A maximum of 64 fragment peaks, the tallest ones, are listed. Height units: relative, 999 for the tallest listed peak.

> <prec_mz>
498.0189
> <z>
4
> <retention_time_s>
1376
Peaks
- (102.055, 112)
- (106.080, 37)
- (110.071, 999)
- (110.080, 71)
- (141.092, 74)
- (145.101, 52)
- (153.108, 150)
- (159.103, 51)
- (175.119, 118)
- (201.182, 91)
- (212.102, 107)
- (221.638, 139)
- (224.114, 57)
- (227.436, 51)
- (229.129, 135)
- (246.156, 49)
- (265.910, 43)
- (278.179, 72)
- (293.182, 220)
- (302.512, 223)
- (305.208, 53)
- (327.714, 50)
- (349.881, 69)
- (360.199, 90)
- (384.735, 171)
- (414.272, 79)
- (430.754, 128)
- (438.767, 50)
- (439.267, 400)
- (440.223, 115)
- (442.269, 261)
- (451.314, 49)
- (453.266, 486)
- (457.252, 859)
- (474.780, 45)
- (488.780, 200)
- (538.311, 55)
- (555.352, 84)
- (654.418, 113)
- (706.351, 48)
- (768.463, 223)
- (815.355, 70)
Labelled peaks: {"y1": 175.12, "y2": 246.16, "y3": 360.20, "y4": 457.25, "y4²⁺": 229.13, "y7": 815.36, "b1": 442.27, "b1²⁺": 221.64, "b2": 555.35, "b2²⁺": 278.18, "b3": 654.42, "b3²⁺": 327.71, "b4": 768.46, "b4²⁺": 384.74, "b5²⁺": 453.27, "b5³⁺": 302.51, "b6²⁺": 488.78, "b7²⁺": 538.31, "y4-NH3": 440.22, "a1": 414.27, "int(PN)": 212.10, "Imm-E": 102.06, "Imm-H": 110.07}
Possible peptides:
1. (+304.21)-HIVNHAVVNEDPNAR: 99%
Molecular formula: C78[13C]7H137N28[15N]O26; Precursor mass error: -1.5 ppm; Explained intensity: 73%; Bonds covered: 12 of 14; Precursor neutral mass: 1988.046 Da; Residues the ladder does not order: N9-D11

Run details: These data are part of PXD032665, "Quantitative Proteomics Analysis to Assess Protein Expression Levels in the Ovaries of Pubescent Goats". Taxonomy: Capra hircus. Sample conditions: strain: Anhui white goat; material: ovary; itraq mix: prepubertal and pubertal ovaries. Enzyme used for proteolysis: trypsin. Note that the instrument was Q Exactive HF.